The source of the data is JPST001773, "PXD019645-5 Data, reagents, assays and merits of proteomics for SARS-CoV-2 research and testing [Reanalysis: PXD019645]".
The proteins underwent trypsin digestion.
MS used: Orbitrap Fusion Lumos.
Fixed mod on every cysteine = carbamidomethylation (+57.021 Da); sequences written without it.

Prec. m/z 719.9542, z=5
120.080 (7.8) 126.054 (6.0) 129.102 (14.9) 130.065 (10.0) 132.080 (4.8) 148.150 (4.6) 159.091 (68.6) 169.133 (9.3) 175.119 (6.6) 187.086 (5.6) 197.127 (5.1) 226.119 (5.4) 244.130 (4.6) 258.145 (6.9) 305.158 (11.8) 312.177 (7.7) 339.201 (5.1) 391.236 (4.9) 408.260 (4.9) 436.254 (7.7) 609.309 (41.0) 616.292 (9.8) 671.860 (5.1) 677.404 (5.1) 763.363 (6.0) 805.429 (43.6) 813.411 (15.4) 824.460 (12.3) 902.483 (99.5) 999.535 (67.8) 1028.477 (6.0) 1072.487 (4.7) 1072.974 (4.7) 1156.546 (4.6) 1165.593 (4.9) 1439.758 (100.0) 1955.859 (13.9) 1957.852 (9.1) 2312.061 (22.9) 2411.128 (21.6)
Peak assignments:
175.119	y1 +R
312.177	y2 +H
609.309	y5 +PAE
305.158	y5^2+
805.429	y7 +PV
902.483	y8 +P
999.535	y9 +P
813.411	b7
1072.487	b18^2+
2312.061	b20 +PA
2411.128	b21 +V
339.201	b3-18
436.254	b4-18
169.133	internal PV-28
197.127	internal PV
244.130	internal DK
391.236	internal PPPV
120.080	F immonium
159.091	W immonium
Match: IDKPPDFPVSCQDEPFRDPAVWPPPVPAEHR (90%)
Molecular formula: C164H239N43O47S
Precursor error: -0.2 ppm
Share of listed intensity explained: 65%
Cleavages seen: 10 of 30
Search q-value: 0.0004
Neutral mass: 3594.735 Da
Order not shown by the fragments: I1-F7, P8-D18, P19-A20, P25-V26, P27-E29